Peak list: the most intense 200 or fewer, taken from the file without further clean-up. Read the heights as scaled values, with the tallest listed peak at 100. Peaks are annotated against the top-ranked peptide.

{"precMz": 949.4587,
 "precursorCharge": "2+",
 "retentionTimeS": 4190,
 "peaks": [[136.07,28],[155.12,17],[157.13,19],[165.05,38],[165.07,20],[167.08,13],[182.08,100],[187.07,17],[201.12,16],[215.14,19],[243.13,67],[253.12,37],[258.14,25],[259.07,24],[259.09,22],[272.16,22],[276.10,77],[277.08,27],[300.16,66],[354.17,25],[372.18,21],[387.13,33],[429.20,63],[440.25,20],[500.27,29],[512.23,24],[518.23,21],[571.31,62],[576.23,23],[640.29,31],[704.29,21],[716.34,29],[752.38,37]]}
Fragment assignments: y1+ 182.08; y2+ 253.12; y6+ 752.38; b2+ 187.07; b3+ 300.16; b4+ 429.20; b5+ 576.23; b6+ 704.29; b5-CH4SO+ 512.23; b6-CH4SO+ 640.29; a3+ 272.16; int(EEL-H2O) 354.17; int(EEL) 372.18; int(LKEE) 500.27; int(LEM[Oxidation]Q) 518.23; imm Y 136.07
Shortlist:
1. ADLEM[Oxidation]QIESLKEELAY, 99%
Mods: oxidation on M5 | Molecular formula: C82H132N18O31S | Monoisotopic mass: 1896.9027 Da | Mass error: +0.1 ppm | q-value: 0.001 | Observed mass: 1896.903 Da | Termini: one end was not made by the enzyme

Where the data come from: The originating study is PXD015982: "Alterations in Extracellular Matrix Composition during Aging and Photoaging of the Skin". The specimen is from Homo sapiens. Experimental condition: material: skin, hip. Proteolysis: trypsin. MS/MS acquired on LTQ Orbitrap Velos.